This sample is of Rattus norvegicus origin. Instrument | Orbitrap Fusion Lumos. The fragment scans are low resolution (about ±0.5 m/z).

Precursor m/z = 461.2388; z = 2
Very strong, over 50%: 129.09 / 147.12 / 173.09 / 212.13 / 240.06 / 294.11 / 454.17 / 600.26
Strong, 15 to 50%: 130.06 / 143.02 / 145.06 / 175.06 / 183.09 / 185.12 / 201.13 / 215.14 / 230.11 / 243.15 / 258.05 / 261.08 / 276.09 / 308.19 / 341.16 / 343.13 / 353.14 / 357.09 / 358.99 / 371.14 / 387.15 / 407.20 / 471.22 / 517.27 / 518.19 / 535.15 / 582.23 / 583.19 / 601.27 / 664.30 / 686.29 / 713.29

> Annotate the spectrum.
y1	147.12
y2	294.11
y3	407.20
y4	535.15
y5	664.30
b2	145.06
b3	258.05
b4	387.15
y1-H2O	129.09
y2-H2O	276.09
y4-H2O	517.27
y4-NH3	518.19
b3-H2O	240.06
a3	230.11

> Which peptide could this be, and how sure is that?
GSLEQIM[Oxidation]K
Probability correct: 99%

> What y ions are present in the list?
y1, y2, y3, y4 and y5.

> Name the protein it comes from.
Serine/threonine-protein kinase MARK1 (Mark1, O08678), residues 300 to 307.